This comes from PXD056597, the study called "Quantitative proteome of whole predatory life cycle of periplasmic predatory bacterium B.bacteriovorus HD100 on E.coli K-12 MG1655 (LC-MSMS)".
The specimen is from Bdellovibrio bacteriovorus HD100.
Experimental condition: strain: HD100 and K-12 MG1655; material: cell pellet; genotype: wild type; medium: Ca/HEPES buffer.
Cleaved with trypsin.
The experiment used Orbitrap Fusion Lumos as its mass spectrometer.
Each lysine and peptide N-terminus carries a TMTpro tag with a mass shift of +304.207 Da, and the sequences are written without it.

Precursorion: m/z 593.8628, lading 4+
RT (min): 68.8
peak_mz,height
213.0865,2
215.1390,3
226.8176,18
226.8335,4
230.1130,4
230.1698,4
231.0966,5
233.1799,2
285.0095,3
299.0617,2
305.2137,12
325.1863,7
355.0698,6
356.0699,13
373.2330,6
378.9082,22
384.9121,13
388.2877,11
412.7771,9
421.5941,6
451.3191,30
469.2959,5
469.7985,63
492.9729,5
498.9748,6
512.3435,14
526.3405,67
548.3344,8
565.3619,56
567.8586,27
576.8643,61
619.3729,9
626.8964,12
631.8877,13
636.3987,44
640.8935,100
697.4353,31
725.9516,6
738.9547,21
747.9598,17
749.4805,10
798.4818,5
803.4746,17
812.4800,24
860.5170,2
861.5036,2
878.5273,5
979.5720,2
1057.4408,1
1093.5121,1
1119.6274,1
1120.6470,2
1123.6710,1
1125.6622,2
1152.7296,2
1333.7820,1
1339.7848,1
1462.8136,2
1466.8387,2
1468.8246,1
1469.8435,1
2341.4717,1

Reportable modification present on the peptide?
Negative.

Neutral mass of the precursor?
Subtract 1.00728 from the m/z and multiply the result by 4: 2371.422 Da.

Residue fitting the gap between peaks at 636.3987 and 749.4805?
The match is leucine or isoleucine (L/I): gap 113.0818, residue mass 113.0841.

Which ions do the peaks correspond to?
b6²⁺ = 640.8935, b4²⁺ = 526.3405, b3²⁺ = 469.7985, b5²⁺ = 576.8643, y2 = 565.3619, y3 = 636.3987, b7²⁺ = 697.4353, y1 = 451.3191, b5-H2O²⁺ = 567.8586, b9²⁺ = 812.4800, b8-H2O²⁺ = 738.9547, b9-H2O²⁺ = 803.4746, b8²⁺ = 747.9598, b6-H2O²⁺ = 631.8877, whole tag = 305.2137, y4 = 749.4805, y3-NH3 = 619.3729, b2²⁺ = 412.7771, y2-NH3 = 548.3344, int TE = 231.0966, y5 = 878.5273, int TQ = 230.1130, int IT = 215.1390, int TE-H2O = 213.0865, y5-H2O = 860.5170, y6 = 979.5720, b5 = 1152.7296, y5-NH3 = 861.5036

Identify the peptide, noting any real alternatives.
SKNITQLTELANK
P(correct): 99%
Alternative assignments: -

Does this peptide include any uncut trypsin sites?
1, namely after K2.

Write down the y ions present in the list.
y1, y2, y3, y4, y5 and y6.

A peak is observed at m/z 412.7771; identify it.
m/z 412.7771 is assigned as b2²⁺, that is, the first 2 residues (SK), charge 2+.